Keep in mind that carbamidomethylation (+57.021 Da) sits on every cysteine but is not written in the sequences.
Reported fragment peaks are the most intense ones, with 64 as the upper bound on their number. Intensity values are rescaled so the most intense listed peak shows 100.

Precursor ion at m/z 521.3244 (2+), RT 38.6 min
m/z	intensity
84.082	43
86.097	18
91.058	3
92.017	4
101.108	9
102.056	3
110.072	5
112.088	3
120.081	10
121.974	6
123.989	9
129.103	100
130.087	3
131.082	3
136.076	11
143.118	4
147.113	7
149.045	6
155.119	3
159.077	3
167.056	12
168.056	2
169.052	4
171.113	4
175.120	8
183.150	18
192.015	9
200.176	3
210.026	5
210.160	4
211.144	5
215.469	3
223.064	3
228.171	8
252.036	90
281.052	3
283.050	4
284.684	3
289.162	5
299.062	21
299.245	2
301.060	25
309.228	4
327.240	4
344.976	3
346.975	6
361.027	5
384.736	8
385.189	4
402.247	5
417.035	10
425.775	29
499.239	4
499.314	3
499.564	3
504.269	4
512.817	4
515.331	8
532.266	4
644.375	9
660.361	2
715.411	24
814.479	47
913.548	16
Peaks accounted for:
84.082: K-17 immonium
86.097: L/I immonium
101.108: a1
102.056: E immonium
112.088: R-17 immonium
175.120: y1
200.176: a2
210.160: b2-18
211.144: b2-17
228.171: b2
289.162: y3
299.245: a3
309.228: b3-18
327.240: b3
402.247: y4
512.817: precursor-17^2+
515.331: y5
644.375: y6
715.411: y7
814.479: y8
913.548: y9
Best candidate: KVVAELLGGR
Confidence: almost certain
Modified residues: none
Elemental formula: C46H84N14O13
Calculated mass: 1040.6342 Da
Error: +0.0 ppm
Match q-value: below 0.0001
Precursor neutral mass: 1040.634 Da
Stretches of unproven order: none

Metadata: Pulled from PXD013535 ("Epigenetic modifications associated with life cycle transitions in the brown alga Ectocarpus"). Sampled organism(s): Ectocarpus siliculosus. Recorded for this sample: strain: Ec32; material: histones from isolated nuclei; extract: acid-extracted histones, SDS-PAGE gel band, protease digest. The protease here was trypsin. Note that the data were acquired on Q Exactive HF-X with HCD fragmentation.